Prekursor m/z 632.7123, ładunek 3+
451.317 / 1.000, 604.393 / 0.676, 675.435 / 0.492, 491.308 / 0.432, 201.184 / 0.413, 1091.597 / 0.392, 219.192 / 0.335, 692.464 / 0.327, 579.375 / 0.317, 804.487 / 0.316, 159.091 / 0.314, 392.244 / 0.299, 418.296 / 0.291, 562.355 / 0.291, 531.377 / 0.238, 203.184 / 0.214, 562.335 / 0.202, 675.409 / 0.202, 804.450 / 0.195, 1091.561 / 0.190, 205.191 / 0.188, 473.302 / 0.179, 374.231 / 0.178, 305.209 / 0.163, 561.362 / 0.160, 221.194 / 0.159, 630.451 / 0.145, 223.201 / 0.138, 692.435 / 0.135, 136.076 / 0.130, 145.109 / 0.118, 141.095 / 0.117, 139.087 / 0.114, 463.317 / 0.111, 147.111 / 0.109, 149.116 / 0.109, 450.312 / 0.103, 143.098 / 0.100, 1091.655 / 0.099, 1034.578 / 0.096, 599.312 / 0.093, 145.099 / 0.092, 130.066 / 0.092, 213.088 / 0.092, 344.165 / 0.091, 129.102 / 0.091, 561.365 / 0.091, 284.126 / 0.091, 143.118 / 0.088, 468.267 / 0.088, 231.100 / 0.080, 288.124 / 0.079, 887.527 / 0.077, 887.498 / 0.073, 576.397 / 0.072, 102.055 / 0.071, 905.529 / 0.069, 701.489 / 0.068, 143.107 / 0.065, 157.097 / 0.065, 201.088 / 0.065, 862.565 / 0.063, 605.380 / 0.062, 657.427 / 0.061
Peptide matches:
#1 [iTRAQ8plex]-SVLAETEGILQK[iTRAQ8plex] | secure, 99%
Precursor error: -2.0 ppm
Explained intensity: 49%
Protein's organism: Felis catus
Measured neutral mass: 1895.115 Da
Stretches of unproven order: none
Marked peaks:
451.317 / 1.000 (y1), 604.393 / 0.676 (b3), 675.435 / 0.492 (b4), 491.308 / 0.432 (b2), 201.184 / 0.413 (?), 1091.597 / 0.392 (b8), 219.192 / 0.335 (?), 692.464 / 0.327 (y3), 579.375 / 0.317 (y2), 804.487 / 0.316 (b5), 159.091 / 0.314 (?), 392.244 / 0.299 (b1), 418.296 / 0.291 (?), 562.355 / 0.291 (y2-NH3), 531.377 / 0.238 (?), 203.184 / 0.214 (?), 562.335 / 0.202 (?), 675.409 / 0.202 (?), 804.450 / 0.195 (?), 1091.561 / 0.190 (?), 205.191 / 0.188 (?), 473.302 / 0.179 (b2-H2O), 374.231 / 0.178 (?), 305.209 / 0.163 (?), 561.362 / 0.160 (?), 221.194 / 0.159 (?), 630.451 / 0.145 (?), 223.201 / 0.138 (?), 692.435 / 0.135 (?), 136.076 / 0.130 (?), 145.109 / 0.118 (?), 141.095 / 0.117 (?), 139.087 / 0.114 (?), 463.317 / 0.111 (a2), 147.111 / 0.109 (?), 149.116 / 0.109 (?), 450.312 / 0.103 (?), 143.098 / 0.100 (?), 1091.655 / 0.099 (?), 1034.578 / 0.096 (b7), 599.312 / 0.093 (?), 145.099 / 0.092 (?), 130.066 / 0.092 (?), 213.088 / 0.092 (internal ET-H2O), 344.165 / 0.091 (?), 129.102 / 0.091 (?), 561.365 / 0.091 (y2-H2O), 284.126 / 0.091 (?), 143.118 / 0.088 (?), 468.267 / 0.088 (?), 231.100 / 0.080 (internal ET), 288.124 / 0.079 (?), 887.527 / 0.077 (b6-H2O), 887.498 / 0.073 (?), 576.397 / 0.072 (a3), 102.055 / 0.071 (imm E), 905.529 / 0.069 (b6), 701.489 / 0.068 (?), 143.107 / 0.065 (?), 157.097 / 0.065 (?), 201.088 / 0.065 (internal AE), 862.565 / 0.063 (y5), 605.380 / 0.062 (?), 657.427 / 0.061 (b4-H2O)

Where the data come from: Sampled organism(s): Felis catus. The sample: time: 7 days post-infection. The digest was prepared with trypsin. Run on TripleTOF 5600.